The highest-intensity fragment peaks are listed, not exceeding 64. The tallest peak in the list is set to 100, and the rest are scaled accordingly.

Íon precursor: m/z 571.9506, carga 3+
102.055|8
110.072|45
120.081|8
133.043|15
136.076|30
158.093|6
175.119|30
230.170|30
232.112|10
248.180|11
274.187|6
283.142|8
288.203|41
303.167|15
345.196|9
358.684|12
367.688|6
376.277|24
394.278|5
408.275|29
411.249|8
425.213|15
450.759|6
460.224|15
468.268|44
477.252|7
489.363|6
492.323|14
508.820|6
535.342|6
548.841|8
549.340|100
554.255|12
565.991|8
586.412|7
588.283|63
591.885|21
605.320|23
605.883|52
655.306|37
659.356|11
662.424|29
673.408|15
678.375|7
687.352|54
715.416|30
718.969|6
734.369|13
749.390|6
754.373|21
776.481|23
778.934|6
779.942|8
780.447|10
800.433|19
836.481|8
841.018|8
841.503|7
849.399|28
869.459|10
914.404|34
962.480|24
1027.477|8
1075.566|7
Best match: (tmt)-DDQVLC(cam)VTEYSR
Reliability: 99%
Mass error: +3.3 ppm | Share of listed intensity explained: 35% | Backbone bonds with an ion: 10 of 11 | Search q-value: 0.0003 | Precursor neutral mass: 1712.830 Da
Labelled peaks: imm. E = 102.055, imm. C(cam) = 133.043, imm. Y = 136.076, y1-NH3 = 158.093, y1 = 175.119, tag ion = 230.170, b1 = 345.196, y3 = 425.213, b2 = 460.224, y4 = 554.255, b3 = 588.283, y5 = 655.306, a4 = 659.356, b4 = 687.352, y6 = 754.373, b5 = 800.433, y7 = 914.404, y8 = 1027.477

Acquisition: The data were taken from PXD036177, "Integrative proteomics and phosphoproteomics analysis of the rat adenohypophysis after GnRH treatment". Species of origin: Rattus norvegicus. The sample: material: adenohypophysis; multiplexed conditions: negative control and GnRH (gonadorelin) treated. The sample was digested using trypsin. The spectra come from Q Exactive HF, and fragmentation was by HCD.